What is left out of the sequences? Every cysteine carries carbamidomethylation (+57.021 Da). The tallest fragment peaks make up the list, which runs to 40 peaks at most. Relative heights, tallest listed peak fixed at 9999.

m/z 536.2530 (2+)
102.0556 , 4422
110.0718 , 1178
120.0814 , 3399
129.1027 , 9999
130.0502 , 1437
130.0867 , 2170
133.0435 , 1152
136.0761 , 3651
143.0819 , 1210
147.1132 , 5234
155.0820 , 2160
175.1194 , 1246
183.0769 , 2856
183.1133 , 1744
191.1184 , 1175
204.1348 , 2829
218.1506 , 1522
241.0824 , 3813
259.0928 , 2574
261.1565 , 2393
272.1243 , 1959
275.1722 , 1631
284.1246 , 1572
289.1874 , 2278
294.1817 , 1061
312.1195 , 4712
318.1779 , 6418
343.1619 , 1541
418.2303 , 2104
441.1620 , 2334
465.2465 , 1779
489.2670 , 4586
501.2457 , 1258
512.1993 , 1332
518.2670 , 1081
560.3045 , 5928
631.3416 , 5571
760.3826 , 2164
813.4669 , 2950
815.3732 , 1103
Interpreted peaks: y(1) 147.11, y(2) 218.15, y(3) 289.19, y(4) 418.23, y(5) 489.27, y(6) 560.30, y(7) 631.34, y(8) 760.38, b(2) 183.08, b(3) 312.12, b(4) 441.16, b(5) 512.20, y(1)-H2O 129.10, y(1)-NH3 130.09, a(2) 155.08, a(3) 284.12, internal AA 143.08, internal EE-H2O 241.08, internal EE 259.09, internal EAA 272.12, internal EAAA 343.16, immonium E 102.06
Candidate sequences:
1) (-17.03)-QAEEAAAEAAK (almost certain, 99%)
Modifications: cyclisation to pyroglutamate on the N-terminus; Explained intensity: 66%; Bonds covered: 9 of 10; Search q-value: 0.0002; Precursor neutral mass: 1070.491 Da; Residues whose order the peaks leave open: Q1-A2

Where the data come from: The biological material was derived from Actinia fragacea. Experimental condition: extract: SDT buffer protein extract, trypsin digest. The proteins underwent trypsin digestion. Setup: Q Exactive HF, HCD.